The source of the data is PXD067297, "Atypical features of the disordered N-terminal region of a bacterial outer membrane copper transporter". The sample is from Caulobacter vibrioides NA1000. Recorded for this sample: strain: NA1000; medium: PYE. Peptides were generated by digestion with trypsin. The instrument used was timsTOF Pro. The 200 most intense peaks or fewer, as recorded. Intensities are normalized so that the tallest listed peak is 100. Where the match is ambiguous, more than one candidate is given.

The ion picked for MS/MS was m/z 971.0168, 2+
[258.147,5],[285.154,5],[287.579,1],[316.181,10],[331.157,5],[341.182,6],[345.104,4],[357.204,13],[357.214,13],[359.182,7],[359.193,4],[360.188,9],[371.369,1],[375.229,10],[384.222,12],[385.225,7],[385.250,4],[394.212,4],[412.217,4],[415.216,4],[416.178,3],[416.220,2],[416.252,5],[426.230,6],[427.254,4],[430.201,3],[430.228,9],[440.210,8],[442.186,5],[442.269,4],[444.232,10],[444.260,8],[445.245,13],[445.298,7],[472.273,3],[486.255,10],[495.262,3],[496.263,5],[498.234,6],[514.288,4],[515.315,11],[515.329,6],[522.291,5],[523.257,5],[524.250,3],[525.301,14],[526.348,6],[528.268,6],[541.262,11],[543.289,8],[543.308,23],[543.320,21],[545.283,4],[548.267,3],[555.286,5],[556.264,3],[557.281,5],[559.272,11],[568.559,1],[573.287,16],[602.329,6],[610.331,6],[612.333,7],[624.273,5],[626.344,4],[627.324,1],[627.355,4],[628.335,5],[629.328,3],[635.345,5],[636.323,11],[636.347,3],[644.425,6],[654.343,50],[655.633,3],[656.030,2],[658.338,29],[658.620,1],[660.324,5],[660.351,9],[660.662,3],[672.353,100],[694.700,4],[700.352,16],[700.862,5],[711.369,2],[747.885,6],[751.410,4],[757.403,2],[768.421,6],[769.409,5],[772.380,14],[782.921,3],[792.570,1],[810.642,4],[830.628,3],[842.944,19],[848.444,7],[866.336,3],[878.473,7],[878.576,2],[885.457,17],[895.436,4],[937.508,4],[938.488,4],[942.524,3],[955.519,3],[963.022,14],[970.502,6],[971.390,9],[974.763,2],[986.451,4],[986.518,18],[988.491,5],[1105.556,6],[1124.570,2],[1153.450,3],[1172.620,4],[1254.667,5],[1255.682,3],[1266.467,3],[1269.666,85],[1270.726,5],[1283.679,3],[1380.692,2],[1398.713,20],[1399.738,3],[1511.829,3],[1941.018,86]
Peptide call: VSATALEPSVTINPADVQ[Deamidated]K (85%)
Monoisotopic mass: 1940.0102 Da | Precursor error: +4.5 ppm | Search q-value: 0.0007 | Precursor neutral mass: 1940.019 Da | Residues the ladder does not order: V1-A3, P14-D16, V17-K19
Fragment assignments:
b7: 672.353
parent: 1941.018
y12: 1269.666
b7-H2O: 654.343
y6: 658.338
b6: 543.308
y13: 1398.713
y9: 986.518
y8: 885.457
y7: 772.380
b6-H2O: 525.301
y3-H2O: 357.214
a6: 515.315
y3: 375.229
b5: 430.228
y10++: 543.289
internal PSVTIN: 612.333
y14-NH3++: 747.885
b4-H2O: 341.182
b3: 258.147
y12++: 635.345
b8: 769.409
internal TALE: 415.216
b4: 359.193
b8-H2O: 751.410
y12-H2O++: 626.344
b5-H2O: 412.217
b10-H2O: 937.508
y11: 1172.620
b10: 955.519
y15-H2O++: 782.921
a13: 1255.682
b13: 1283.679
internal TALE isotope: 416.220
y13-H2O: 1380.692